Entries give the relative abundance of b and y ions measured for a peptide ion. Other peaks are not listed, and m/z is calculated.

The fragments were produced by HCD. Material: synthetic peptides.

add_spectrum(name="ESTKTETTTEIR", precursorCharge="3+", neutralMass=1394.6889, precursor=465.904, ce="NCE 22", mz_array=[175.119,217.082,259.650,288.203,310.174,360.698,417.246,518.293,539.791,590.314,619.341,633.830,676.315,720.389,777.362,878.410], intensity_array=[3,2,24,22,18,7,45,100,6,17,44,11,3,16,5,1], ann=["y1","b2","y4 2+","y2","y5 2+","y6 2+","y3","y4","y9 2+","y10 2+","y5","y11 2+","b6","y6","b7","b8"])

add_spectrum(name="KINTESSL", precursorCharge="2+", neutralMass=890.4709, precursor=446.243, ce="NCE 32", mz_array=[132.102,219.134,242.186,306.166,356.229,457.277,586.320,673.352,760.384], intensity_array=[100,58,4,6,10,14,19,19,24], ann=["y1","y2","b2","y3","b3","b4","b5","b6","b7"])

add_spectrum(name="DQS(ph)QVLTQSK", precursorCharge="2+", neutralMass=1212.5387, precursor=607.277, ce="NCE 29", mz_array=[147.113,234.145,244.093,362.203,411.091,463.251,539.150,576.335,638.218,675.404,803.462,970.461], intensity_array=[13,35,50,20,9,84,7,100,17,50,37,35], ann=["y1","y2","b2","y3","b3","y4","b4","y5","b5","y6","y7","y8"])

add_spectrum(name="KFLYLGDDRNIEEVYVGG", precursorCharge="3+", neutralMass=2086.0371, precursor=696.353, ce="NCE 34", mz_array=[133.061,232.129,276.171,389.255,395.193,552.318,611.814,665.402,668.356,732.878,797.399,837.451,846.933,928.465,952.477], intensity_array=[56,23,7,9,3,10,6,8,12,25,100,3,56,10,1], ann=["y2","y3","b2","b3","y4","b4","b10 2+","b5","b11 2+","b12 2+","b13 2+","b7","b14 2+","b15 2+","b8"])

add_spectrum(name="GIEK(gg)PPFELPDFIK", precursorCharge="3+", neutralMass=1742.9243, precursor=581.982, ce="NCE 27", mz_array=[147.113,171.113,260.197,300.155,310.176,320.177,366.718,368.703,407.265,442.237,506.759,522.292,542.293,553.300,563.301,601.826,619.345,639.346,722.895,732.429,736.399,787.417,861.472,883.467,1008.540,1012.510,1105.593,1125.594,1202.646], intensity_array=[5,30,3,6,16,3,5,3,7,3,6,3,17,8,2,100,83,6,22,22,2,11,28,5,8,17,11,2,43], ann=["y1","b2","y2","b3","y5 2+","b5 2+","y6 2+","b6 2+","y3","b7 2+","b8 2+","y4","b4","y9 2+","b9 2+","y10 2+","y5","b5","y11 2+","y6","b6","y12 2+","y7","b7","y8","b8","y9","b9","y10"])

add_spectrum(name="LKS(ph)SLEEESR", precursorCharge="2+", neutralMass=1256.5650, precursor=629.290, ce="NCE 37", mz_array=[175.119,242.186,262.151,391.194,409.185,520.236,572.748,649.279,762.363,849.395,1016.393], intensity_array=[14,47,51,17,1,31,9,38,27,100,16], ann=["y1","b2","y2","y3","b3","y4","y9 2+","y5","y6","y7","y8"])

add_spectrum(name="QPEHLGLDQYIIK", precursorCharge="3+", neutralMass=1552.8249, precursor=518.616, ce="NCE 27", mz_array=[147.113,260.197,268.676,332.705,373.281,390.219,445.722,446.761,492.220,531.813,536.344,600.343,664.403,664.864,713.390,779.430,890.437,892.514,949.535,1062.619], intensity_array=[71,61,5,5,36,15,5,10,5,24,73,14,49,5,12,100,5,20,44,5], ann=["y1","y2","y4 2+","y5 2+","y3","y6 2+","b8 2+","y7 2+","b4","y9 2+","y4","y10 2+","y5","y11 2+","y12 2+","y6","b8","y7","y8","y9"])

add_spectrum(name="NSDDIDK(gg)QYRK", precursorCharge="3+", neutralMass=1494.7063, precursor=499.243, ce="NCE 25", mz_array=[147.113,202.082,303.214,418.741,466.277,476.254,532.796,590.309,594.336,647.823,691.339,836.474,951.501], intensity_array=[3,13,2,9,4,12,18,41,3,100,92,3,2], ann=["y1","b2","y2","y5 2+","y3","y6 2+","y7 2+","y8 2+","y4","y9 2+","y10 2+","y5","y6"])

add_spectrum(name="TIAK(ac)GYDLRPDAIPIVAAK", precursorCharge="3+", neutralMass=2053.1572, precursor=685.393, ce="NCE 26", mz_array=[147.113,215.139,218.150,286.176,289.187,456.282,575.851,598.392,632.393,689.906,771.438,799.949,885.001,920.520,977.062,994.593], intensity_array=[3,13,2,3,1,3,2,3,15,4,6,54,22,100,2,3], ann=["y1","b2","y2","b3","y3","b4","y11 2+","y6","y12 2+","y13 2+","y14 2+","y15 2+","y16 2+","y17 2+","y18 2+","y10"])

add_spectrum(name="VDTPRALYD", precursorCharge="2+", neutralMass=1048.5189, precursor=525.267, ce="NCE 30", mz_array=[134.045,215.103,297.108,316.150,367.695,377.216,418.219,481.229,637.330,640.341,734.383,753.425,835.431,916.489,950.458], intensity_array=[40,70,53,19,8,6,7,6,6,8,100,83,85,24,68], ann=["y1","b2","y2","b3","y6 2+","b7 2+","y7 2+","y4","y5","b6","y6","b7","y7","b8","y8"])

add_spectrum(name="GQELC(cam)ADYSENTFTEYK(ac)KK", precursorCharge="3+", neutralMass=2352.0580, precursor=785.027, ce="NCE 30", mz_array=[147.113,186.087,275.208,315.130,419.737,428.214,445.313,493.271,588.245,600.817,608.377,659.282,665.338,708.854,737.419,790.386,838.467,847.899,883.418,963.433,985.535,1019.975,1084.496,1086.583,1200.626,1329.668,1416.701,1579.764,1694.791,1765.828], intensity_array=[9,100,13,67,2,10,17,3,3,6,24,1,5,18,14,27,32,26,48,72,26,31,22,16,21,15,24,7,6,3], ann=["y1","b2","y2","b3","y6 2+","b4","y3","y7 2+","b5","y9 2+","y4","b6","y10 2+","y11 2+","y5","y12 2+","y6","y13 2+","y14 2+","y15 2+","y7","y16 2+","y17 2+","y8","y9","y10","y11","y12","y13","y14"])

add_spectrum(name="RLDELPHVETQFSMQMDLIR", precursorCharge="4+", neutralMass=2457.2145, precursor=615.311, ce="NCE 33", mz_array=[175.119,288.203,385.219,401.287,431.233,480.767,514.262,516.314,518.263,545.288,595.812,627.346,647.354,659.841,733.375,775.413,776.891,861.458,906.454,960.526,993.486,1089.569], intensity_array=[36,12,12,42,54,21,18,58,6,50,54,40,99,100,42,79,25,19,46,19,17,6], ann=["y1","y2","b3","y3","b7 2+","b8 2+","b4","y4","b13 3+","b9 2+","b10 2+","b5","y5","b11 2+","b12 2+","y6","b13 2+","b7","y7","b8","y8","b9"])